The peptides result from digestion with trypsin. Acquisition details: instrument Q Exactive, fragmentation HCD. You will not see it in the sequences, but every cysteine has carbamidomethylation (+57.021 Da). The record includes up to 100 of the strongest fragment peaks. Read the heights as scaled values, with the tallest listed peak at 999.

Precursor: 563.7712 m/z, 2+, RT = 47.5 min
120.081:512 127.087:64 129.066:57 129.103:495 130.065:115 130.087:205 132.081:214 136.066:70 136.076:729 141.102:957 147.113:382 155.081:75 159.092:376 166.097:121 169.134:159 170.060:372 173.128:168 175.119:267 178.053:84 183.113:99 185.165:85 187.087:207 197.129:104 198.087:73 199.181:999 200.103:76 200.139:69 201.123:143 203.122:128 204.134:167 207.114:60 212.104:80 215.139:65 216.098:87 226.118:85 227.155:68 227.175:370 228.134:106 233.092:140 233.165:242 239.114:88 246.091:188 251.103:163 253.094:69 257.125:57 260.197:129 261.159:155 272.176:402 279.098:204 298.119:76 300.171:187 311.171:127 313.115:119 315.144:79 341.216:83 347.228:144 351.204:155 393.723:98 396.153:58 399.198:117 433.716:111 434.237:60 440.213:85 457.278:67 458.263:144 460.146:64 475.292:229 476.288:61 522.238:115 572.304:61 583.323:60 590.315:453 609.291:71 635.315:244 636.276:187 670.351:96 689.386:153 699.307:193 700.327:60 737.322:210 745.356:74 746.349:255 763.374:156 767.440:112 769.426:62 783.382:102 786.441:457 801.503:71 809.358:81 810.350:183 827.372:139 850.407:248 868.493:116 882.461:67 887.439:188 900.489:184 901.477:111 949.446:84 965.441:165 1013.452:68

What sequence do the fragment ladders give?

Precursor: m/z 563.7712; charge: 2+; neutral mass: 1125.528 Da.

y-ion ladder, read starting at the C-terminus, from H2O plus a proton (19.018):
y1 147.113: +128.095 = K
y2 204.134: +57.021 = G
y3 351.204: +147.070 = F
y(n) 699.307: +348.103 = a gap that this step does not resolve
y(n) 827.372: +128.065 = Q
y(n) 1013.452: +186.080 = W
Between the last y ion and the whole peptide (MH+): 113.08 = L/I

That gives LWQ[348.103 Da]FGK; these steps do not settle the rest. Each L may be isoleucine.

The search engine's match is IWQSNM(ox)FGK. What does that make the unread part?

SNM(ox) weighs 348.110, for the gap of 348.103.
Its calculated mass is 1125.528 Da, and the precursor gives 1125.528.

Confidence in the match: 0.99
What each peak is: imm(F) 120.081 | y1-H2O 129.103 | y1-NH3 130.087 | y1 147.113 | imm(W) 159.092 | y2 204.134 | a2 272.176 | b2 300.171 | y3 351.204 | y4-CH4SO 434.237 | y6-CH4SO 635.315 | y6 699.307 | y7-CH4SO 763.374 | y7-H2O 809.358 | y7-NH3 810.350 | y7 827.372 | y8 1013.452